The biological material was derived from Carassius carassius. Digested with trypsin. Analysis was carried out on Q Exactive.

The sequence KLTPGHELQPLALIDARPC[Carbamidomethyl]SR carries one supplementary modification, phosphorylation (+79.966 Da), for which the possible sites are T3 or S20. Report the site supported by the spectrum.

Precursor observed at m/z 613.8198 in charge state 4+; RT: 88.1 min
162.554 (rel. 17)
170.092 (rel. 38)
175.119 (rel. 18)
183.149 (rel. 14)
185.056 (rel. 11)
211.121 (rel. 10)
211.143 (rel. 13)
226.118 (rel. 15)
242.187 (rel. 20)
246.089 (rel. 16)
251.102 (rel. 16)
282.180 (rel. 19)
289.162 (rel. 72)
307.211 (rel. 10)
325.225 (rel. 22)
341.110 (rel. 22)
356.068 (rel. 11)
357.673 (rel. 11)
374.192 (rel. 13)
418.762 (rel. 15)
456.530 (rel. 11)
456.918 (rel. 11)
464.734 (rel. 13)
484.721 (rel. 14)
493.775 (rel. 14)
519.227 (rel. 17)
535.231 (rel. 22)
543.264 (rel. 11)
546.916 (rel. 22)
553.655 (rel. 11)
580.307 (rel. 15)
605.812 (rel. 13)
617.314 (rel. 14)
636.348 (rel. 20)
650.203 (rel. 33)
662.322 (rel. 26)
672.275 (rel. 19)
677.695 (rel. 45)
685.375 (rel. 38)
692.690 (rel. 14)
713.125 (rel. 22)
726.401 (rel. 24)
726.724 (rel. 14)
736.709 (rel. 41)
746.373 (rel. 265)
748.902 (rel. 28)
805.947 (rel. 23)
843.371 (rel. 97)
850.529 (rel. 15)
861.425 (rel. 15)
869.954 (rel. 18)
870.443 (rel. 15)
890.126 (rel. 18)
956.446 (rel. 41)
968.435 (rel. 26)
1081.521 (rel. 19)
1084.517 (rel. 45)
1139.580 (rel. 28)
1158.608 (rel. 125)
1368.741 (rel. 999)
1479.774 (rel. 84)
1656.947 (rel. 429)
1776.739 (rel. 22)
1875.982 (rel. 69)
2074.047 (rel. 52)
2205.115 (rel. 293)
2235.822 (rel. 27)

On the basis of b7 at 843.371, y10 at 1158.608 and y12 at 1368.741, the site that fits is T3, not S20. It is on T3, making the peptide KLT[Phospho]PGHELQPLALIDARPC[Carbamidomethyl]SR.

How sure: 99%
Fragment ions: 175.12 y1 | 183.15 internal-PL-CO | 211.14 internal-PL | 226.12 internal-QP | 242.19 b2 | 282.18 internal-PLA | 325.23 b3-H3PO4 | 357.67 b6²⁺ | 456.92 y12³⁺ | 493.78 b9-H3PO4²⁺ | 519.23 y4 | 580.31 y15³⁺ | 636.35 y11²⁺ | 662.32 internal-PGHELQ | 677.70 b18³⁺ | 746.37 y6 | 748.90 y13²⁺ | 843.37 b7 | 869.95 y15²⁺ | 956.45 b8 | 1084.52 b9 | 1139.58 b20²⁺ | 1158.61 y10 | 1368.74 y12 | 1479.77 y13-NH3 | 1875.98 y16